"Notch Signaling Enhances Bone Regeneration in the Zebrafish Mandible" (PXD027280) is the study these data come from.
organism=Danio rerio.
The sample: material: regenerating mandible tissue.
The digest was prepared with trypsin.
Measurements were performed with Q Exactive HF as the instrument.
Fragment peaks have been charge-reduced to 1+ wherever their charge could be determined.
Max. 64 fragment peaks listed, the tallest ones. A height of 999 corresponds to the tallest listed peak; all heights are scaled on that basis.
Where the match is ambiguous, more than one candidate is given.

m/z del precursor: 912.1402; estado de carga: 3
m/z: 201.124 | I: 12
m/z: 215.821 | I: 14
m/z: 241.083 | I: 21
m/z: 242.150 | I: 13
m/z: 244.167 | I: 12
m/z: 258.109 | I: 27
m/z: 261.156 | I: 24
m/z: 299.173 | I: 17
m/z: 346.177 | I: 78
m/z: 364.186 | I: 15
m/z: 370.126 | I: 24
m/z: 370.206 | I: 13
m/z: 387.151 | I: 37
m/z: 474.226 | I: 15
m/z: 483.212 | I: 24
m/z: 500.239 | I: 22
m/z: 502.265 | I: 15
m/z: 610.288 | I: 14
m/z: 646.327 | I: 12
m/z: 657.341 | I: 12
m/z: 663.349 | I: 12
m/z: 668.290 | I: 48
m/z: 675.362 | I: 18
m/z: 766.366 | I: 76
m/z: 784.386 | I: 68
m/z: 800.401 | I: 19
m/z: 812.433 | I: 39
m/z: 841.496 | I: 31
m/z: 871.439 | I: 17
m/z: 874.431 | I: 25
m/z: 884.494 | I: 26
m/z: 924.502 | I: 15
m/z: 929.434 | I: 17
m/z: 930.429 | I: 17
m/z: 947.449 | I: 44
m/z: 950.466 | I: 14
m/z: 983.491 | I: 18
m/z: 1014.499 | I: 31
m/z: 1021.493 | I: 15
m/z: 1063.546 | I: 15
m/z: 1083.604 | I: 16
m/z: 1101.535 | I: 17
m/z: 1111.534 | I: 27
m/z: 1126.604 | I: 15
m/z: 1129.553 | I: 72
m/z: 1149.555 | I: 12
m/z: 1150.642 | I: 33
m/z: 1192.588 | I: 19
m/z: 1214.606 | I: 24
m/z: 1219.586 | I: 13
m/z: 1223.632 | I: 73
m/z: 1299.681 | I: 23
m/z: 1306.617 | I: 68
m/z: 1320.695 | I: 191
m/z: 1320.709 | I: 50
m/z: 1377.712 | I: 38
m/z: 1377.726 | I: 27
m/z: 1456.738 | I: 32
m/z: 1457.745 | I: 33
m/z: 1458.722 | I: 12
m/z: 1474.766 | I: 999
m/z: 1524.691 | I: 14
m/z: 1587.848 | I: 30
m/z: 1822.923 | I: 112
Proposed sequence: QEELQGVYVTIPGPPTNVHATEINK
Match confidence: confident
Other contenders: n/a
PTMs: none | Molecular formula: C121H192N32O40 | Theoretical neutral mass: 2733.3974 Da | Error: +0.5 ppm | Share of listed intensity explained: 73% | Cleavages seen: 14 of 24 | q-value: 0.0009 | Neutral mass: 2733.399 Da
Annotation: 261.156 [y_2]; 675.362 [y_6]; 812.433 [y_7]; 1126.604 [y_10]; 1223.632 [y_11]; 1320.695 [y_12]; 1377.712 [y_13]; 1474.766 [y_14]; 1587.848 [y_15]; 258.109 [b_2]; 387.151 [b_3]; 500.239 [b_4]; 784.386 [b_7]; 947.449 [b_8]; 1456.738 [y_14-H2O]; 1457.745 [y_14-NH3]; 241.083 [b_2-NH3]; 370.126 [b_3-NH3]; 483.212 [b_4-NH3]; 610.288 [b_5-H2O]; 668.290 [b_6-NH3]; 766.366 [b_7-H2O]; 929.434 [b_8-H2O]; 930.429 [b_8-NH3]; 1129.553 [b_10-H2O]; 201.124 [internal VT]; 242.150 [internal LQ]; 299.173 [internal LQG]; 346.177 [internal YVT-H2O]; 364.186 [internal YVT]